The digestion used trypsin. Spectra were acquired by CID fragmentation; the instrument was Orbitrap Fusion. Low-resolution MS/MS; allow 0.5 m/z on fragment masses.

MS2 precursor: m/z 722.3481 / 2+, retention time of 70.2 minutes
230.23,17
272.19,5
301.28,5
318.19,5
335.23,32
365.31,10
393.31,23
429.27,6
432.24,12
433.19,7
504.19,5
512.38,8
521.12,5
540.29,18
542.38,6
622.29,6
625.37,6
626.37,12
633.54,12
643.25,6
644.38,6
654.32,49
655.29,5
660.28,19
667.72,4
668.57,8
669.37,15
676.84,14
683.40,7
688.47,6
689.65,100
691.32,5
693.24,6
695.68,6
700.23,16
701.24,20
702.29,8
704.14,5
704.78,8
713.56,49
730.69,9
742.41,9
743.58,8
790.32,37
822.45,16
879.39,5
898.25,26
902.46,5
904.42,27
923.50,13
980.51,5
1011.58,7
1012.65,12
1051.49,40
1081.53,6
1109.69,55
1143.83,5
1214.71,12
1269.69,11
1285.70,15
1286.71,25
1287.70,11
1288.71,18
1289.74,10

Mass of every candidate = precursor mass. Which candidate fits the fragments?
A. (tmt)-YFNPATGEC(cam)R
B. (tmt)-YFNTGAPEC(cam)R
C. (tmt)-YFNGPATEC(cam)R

Option: A; peptide: (tmt)-YFNPATGEC(cam)R.

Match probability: 99%
Assigned peaks: 335.23 is y2; 521.12 is y4; 622.29 is y5; 693.24 is y6; 790.32 is y7; 904.42 is y8; 1051.49 is y9; 393.31 is b1; 540.29 is b2; 654.32 is b3; 822.45 is b5; 923.50 is b6; 980.51 is b7; 1109.69 is b8; 1269.69 is b9; 318.19 is y2-NH3; 504.19 is y4-NH3; 365.31 is a1; 512.38 is a2; 626.37 is a3; 1081.53 is a8; 713.56 is p-H2O++; 655.29 is b3 isotope